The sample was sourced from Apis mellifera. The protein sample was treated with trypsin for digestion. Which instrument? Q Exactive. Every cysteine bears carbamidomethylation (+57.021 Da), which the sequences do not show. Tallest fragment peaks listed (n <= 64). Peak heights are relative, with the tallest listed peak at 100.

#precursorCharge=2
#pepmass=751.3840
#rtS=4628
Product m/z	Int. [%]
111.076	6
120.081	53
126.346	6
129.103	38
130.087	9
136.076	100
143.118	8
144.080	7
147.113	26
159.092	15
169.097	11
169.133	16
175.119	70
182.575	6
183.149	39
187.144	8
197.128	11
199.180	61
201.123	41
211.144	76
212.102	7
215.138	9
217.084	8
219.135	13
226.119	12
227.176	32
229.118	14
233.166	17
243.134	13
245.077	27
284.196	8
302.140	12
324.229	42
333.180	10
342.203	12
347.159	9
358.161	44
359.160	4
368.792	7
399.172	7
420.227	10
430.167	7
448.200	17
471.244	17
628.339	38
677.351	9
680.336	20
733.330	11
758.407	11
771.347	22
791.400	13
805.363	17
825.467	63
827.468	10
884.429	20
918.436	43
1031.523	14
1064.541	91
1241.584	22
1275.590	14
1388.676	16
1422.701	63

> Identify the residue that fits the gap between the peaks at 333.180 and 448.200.
A residue mass of 115.027, that of aspartate (D), matches the observed gap of 115.020.

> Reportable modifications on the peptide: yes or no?
Nope.

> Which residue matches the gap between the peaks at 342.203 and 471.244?
The residue matching the gap of 129.041 is glutamate (E), residue mass 129.043.

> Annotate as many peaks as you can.
- 199.180: a2
- 918.436: y8
- 129.103: y1-H2O
- 227.176: b2
- 147.113: y1
- 471.244: b4
- 805.363: y7
- 448.200: y4
- 1388.676: y12
- 1275.590: y11
- 1031.523: y9
- 342.203: b3
- 333.180: y3
- 130.087: y1-NH3

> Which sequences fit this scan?
ILDELIEEVDADK, 0.99

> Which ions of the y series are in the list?
y1, y3, y4, y7, y8, y9, y11 and y12.

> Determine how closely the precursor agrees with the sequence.
The calculated m/z comes out at 751.3852, for an error of -1.6 ppm.

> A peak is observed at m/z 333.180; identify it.
mz=333.180; ion=y3; description=the last 3 residues (ADK), charge 1+

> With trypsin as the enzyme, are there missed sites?
Missed cleavages: none.